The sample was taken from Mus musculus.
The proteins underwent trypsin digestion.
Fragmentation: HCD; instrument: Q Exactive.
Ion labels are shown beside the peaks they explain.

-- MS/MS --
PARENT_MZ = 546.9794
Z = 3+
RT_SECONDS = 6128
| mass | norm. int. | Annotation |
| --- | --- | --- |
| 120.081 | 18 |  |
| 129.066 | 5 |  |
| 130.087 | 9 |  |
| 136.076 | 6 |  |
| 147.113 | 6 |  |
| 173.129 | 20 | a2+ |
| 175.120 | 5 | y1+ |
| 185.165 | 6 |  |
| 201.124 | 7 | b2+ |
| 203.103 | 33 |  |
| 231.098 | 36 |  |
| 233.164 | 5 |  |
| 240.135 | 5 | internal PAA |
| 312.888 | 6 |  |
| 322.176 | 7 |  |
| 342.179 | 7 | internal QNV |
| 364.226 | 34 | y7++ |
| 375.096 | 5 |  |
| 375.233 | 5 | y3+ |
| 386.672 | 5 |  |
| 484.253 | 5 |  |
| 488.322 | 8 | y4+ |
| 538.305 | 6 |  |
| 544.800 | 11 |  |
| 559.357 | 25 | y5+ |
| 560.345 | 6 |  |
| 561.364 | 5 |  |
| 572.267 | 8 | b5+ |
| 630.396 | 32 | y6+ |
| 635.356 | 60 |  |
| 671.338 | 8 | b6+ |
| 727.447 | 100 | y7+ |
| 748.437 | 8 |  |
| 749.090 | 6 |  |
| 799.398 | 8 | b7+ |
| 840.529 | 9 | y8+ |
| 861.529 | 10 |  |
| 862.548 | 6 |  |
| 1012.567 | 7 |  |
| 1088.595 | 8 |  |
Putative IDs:
1. SLEQNVQLPAALLSR, 99%
PTMs: none
Molecular formula: C71H123N21O23
Calculated monoisotopic mass: 1637.9101 Da
Error: +3.8 ppm
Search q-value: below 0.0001
From protein: DNA replication licensing factor MCM7 (Mcm7, Q61881)
Protein positions: 500-514
Species: Mus musculus
Order not shown by the fragments: S1-L2, E3-N5, L13-S14